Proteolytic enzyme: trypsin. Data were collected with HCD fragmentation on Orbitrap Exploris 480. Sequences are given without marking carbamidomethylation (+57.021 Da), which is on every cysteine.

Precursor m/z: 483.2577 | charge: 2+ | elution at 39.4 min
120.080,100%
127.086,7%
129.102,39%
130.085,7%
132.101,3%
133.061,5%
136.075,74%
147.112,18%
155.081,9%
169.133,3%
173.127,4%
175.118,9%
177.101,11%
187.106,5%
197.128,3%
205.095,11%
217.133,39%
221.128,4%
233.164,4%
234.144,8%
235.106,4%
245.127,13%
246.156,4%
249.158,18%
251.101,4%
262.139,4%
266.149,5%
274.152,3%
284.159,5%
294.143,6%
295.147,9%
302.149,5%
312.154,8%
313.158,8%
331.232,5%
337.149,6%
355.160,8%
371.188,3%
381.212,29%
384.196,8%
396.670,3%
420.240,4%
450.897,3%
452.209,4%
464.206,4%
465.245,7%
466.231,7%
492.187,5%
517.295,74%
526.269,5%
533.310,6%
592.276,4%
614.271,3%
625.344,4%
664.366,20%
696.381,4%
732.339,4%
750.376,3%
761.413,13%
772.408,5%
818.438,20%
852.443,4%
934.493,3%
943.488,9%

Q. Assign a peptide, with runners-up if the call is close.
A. {"FGPFPSVSK": "firm, 99%"}

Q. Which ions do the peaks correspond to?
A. 147.112 = y1 +K, 234.144 = y2 +S, 420.240 = y4 +SV, 517.295 = y5 +P, 664.366 = y6 +F, 761.413 = y7 +P, 381.212 = y7(2+), 818.438 = y8 +G, 205.095 = b2 +FG, 302.149 = b3 +P, 129.102 = y1-H2O, 130.085 = y1-NH3, 177.101 = a2, 274.152 = a3, 127.086 = internal GP-CO, 155.081 = internal GP, 187.106 = internal SV, 217.133 = internal PF-CO, 245.127 = internal PF, 266.149 = internal PSV-H2O, 284.159 = internal PSV, 371.188 = internal PSVS, 120.080 = imm(F)

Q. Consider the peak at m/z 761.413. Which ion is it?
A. The peak at m/z 761.413 is the ion y7, which here means the last 7 residues (PFPSVSK), charge 1+.

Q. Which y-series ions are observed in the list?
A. y1, y2, y4, y5, y6, y7 and y8.